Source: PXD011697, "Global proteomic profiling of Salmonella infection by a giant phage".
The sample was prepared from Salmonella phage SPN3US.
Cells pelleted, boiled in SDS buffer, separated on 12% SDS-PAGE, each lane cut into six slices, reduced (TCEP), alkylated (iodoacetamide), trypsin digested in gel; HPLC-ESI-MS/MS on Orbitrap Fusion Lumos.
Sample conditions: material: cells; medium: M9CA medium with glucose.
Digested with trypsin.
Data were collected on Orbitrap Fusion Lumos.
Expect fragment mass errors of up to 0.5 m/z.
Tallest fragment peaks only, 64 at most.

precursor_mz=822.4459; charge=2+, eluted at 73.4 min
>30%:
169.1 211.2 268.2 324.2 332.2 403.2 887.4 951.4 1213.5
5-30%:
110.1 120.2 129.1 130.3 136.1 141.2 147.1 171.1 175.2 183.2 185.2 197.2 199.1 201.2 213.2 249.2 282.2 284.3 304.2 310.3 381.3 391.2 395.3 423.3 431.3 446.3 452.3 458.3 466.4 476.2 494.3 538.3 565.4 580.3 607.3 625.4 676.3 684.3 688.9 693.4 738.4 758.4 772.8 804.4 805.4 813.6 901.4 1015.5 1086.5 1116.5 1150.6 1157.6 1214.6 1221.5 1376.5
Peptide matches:
#1 LPLVAAQPGIW[Trp->Kynurenin]M[Oxidation]AEK - 85%
Formula: C75H122N18O21S
Mass error: +1.2 ppm
Cleavages seen: 8 of 14
What each peak is:
y8	951.4
b2	211.2
b3	324.2
a2	183.2
a4	395.3
b4	423.3
b5	494.3
y1-H2O	129.1
y11	1221.5
b7	693.4
y1	147.1
b6	565.4
a5	466.4
b7-NH3	676.3
y4-H2O or y8++	476.2
y5	684.3
y10	1150.6
precursor-H2O++	813.6